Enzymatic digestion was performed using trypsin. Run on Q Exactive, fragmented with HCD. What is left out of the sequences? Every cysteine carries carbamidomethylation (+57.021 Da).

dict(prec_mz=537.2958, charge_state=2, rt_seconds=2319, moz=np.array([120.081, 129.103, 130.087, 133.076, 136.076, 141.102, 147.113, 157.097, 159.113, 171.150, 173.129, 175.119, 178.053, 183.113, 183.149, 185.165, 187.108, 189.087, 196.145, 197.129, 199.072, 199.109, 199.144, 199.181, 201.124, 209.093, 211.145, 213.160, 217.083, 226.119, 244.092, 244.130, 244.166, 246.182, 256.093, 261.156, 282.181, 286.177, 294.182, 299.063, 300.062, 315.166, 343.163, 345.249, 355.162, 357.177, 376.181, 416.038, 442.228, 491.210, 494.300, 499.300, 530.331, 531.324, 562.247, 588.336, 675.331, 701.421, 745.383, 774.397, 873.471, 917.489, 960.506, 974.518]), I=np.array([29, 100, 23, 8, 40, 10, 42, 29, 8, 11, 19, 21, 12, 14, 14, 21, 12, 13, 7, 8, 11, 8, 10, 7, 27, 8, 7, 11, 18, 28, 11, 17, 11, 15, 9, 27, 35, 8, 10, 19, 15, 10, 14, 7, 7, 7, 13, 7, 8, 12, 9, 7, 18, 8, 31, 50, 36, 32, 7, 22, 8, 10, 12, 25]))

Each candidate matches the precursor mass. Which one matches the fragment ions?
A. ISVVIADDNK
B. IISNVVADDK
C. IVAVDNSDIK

The answer is A, ISVVIADDNK. Matches among the b and y ions: 10 for A, 2 for B and 3 for C.

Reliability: secure, 99%
Assigned peaks: 129.10 is y(1)-H2O, 147.11 is y(1), 675.33 is y(6), 282.18 is b(3)-H2O, 562.25 is y(5), 261.16 is y(2), 201.12 is b(2), 130.09 is y(1)-NH3, 774.40 is y(7), 173.13 is a(2), 244.13 is y(2)-NH3, 183.11 is b(2)-H2O, 376.18 is y(3), 960.51 is y(9), 491.21 is y(4), 286.18 is int(SVV), 873.47 is y(8)